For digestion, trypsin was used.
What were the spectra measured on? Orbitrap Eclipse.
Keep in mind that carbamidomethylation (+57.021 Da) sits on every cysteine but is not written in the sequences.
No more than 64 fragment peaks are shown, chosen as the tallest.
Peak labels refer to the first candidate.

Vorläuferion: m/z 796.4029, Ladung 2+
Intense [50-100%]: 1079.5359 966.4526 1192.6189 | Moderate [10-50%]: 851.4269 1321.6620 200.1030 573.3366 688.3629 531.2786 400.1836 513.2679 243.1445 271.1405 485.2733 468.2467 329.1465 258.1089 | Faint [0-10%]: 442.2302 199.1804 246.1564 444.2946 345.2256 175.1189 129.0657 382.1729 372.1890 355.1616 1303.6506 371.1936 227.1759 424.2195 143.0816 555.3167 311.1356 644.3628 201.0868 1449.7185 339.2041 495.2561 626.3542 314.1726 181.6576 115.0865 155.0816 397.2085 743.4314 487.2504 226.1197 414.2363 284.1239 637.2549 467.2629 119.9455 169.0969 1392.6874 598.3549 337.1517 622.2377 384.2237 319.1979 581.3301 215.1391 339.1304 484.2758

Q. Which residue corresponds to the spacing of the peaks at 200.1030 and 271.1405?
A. Difference 71.0375, in line with alanine (A) (residue mass 71.0371).

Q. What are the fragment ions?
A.
- y(1), 175.1189
- y(2), 246.1564
- y(3), 345.2256
- y(4), 444.2946
- y(5), 573.3366
- y(6), 688.3629
- y(7), 851.4269
- y(8), 966.4526
- y(9), 1079.5359
- y(10), 1192.6189
- y(11), 1321.6620
- y(13), 1449.7185
- b(2), 143.0816
- b(3), 200.1030
- b(4), 271.1405
- b(5), 400.1836
- b(6), 513.2679
- b(7), 626.3542
- y(11)-H2O, 1303.6506
- b(5)-H2O, 382.1729
- b(6)-H2O, 495.2561
- a(2), 115.0865
- a(4), 243.1445
- a(5), 372.1890
- a(6), 485.2733
- a(7), 598.3549
- internal AG, 129.0657
- internal LL-CO, 199.1804
- internal AE, 201.0868
- internal LL, 227.1759
- internal GAE, 258.1089
- internal AEL, 314.1726
- internal AGAE, 329.1465
- internal GAEL, 371.1936

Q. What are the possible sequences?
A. AAGAELLDYDEVVAR
Confidence: almost certain, 99%

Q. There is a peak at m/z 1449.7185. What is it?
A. The annotation at m/z 1449.7185 is y(13), which stands for the last 13 residues (GAELLDYDEVVAR), charge 1+.

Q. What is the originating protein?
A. Aspartyl/glutamyl-tRNA(Asn/Gln) amidotransferase subunit B (gatB, P9WN61), residues 10 to 24.

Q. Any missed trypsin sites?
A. No missed cleavages.